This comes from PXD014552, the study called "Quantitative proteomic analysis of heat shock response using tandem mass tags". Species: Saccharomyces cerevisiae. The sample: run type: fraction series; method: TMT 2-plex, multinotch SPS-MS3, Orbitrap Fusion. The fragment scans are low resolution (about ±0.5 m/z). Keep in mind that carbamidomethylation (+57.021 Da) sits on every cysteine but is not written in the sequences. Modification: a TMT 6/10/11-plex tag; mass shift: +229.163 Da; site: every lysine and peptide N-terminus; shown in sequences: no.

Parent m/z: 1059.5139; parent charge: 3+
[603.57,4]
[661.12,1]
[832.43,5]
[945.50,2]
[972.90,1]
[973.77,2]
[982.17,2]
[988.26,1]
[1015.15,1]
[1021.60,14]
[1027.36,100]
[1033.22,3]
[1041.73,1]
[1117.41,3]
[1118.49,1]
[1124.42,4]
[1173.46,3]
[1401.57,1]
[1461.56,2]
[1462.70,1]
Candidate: no confident match